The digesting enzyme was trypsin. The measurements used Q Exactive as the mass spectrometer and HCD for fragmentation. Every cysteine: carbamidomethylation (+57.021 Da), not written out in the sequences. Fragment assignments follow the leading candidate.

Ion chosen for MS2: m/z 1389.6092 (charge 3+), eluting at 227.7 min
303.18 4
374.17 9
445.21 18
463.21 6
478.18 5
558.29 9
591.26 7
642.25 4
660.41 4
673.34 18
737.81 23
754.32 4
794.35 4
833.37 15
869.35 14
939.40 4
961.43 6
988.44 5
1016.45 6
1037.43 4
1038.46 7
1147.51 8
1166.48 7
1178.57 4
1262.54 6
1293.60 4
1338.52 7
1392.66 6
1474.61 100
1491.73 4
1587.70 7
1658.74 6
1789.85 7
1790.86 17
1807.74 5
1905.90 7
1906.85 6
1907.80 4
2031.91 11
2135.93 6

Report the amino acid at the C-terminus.
Arginine, written R.

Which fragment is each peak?
ion	m/z
y3	303.18
internal PFE	374.17
internal PFEA	445.21
y4	463.21
b4	478.18
internal PFEAI	558.29
b5	591.26
internal PDDWQ	642.25
y6	673.34
y12++	737.81
b6	754.32
y13++	794.35
y7	833.37
b7	869.35
y8	961.43
y17++	1016.45
b9	1037.43
y9	1147.51
b10	1166.48
y10	1262.54
b12	1338.52
y12	1474.61
y13	1587.70
y14	1658.74
b17	1807.74
y17	2031.91
b21	2135.93

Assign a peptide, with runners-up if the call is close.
{"VCSMIYDPAEGDPDSGIVAGTPFEAIPDDWQCPICGAR": "confident, 99%"}

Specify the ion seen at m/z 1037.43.
Assignment for m/z 1037.43: b9, i.e. the first 9 residues (VCSMIYDPA), charge 1+.

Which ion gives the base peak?
mz=1474.61; ion=y12; description=the last 12 residues (PDDWQCPICGAR), charge 1+

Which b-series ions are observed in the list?
b4, b5, b6, b7, b9, b10, b12, b17 and b21.